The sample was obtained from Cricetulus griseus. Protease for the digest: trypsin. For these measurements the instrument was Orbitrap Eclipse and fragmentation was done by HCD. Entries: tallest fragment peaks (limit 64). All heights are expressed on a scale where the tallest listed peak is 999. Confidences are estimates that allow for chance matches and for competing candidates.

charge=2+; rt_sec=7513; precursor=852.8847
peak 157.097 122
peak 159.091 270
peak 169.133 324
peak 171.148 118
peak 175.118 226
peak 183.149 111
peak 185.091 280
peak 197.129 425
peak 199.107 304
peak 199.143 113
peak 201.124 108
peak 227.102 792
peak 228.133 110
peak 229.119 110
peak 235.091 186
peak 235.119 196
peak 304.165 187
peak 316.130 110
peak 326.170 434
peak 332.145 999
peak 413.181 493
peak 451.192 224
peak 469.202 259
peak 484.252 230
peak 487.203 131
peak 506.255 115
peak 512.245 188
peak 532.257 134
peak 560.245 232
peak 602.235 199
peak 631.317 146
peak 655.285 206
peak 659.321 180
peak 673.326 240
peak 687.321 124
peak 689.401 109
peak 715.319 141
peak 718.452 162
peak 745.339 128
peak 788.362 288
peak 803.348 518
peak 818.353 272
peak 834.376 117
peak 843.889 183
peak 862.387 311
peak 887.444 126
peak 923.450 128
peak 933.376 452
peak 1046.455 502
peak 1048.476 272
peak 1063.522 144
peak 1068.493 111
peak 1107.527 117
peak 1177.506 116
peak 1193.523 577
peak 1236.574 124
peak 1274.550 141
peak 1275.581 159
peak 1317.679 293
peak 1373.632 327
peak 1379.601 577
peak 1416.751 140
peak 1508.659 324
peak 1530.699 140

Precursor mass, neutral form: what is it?
Neutral mass = 2 × (m/z − 1.00728) = 1703.755 Da.

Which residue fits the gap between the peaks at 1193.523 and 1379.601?
The gap amounts to 186.078; the matching residue is tryptophan (W) at residue mass 186.079.

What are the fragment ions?
235.09 [y2], 332.15 [y3], 469.20 [y4], 655.29 [y5], 818.35 [y6], 933.38 [y7], 1046.46 [y8], 1193.52 [y9], 1379.60 [y10], 1508.66 [y11], 803.35 [y12^2], 197.13 [b2], 326.17 [b3], 512.25 [b4], 659.32 [b5], 887.44 [b7], 1236.57 [b9], 1373.63 [b10], 687.32 [b10^2], 451.19 [y4-H2O], 169.13 [a2], 843.89 [p-H2O^2], 157.10 [internal-PS-CO], 185.09 [internal-PS], 199.11 [internal-PE-CO], 201.12 [internal-LD-CO], 227.10 [internal-PE], 229.12 [internal-LD], 235.12 [internal-HP], 316.13 [internal-EW], 413.18 [internal-PEW], 602.24 [internal-DYWH], 788.36 [internal-PEWFLD], 159.09 [imm(W)]

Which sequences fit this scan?
1. VPEWFLDYWHPSE [0.99]

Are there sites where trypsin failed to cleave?
Zero missed sites.

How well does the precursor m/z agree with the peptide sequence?
A theoretical m/z of 852.8883 puts the error at -4.2 ppm.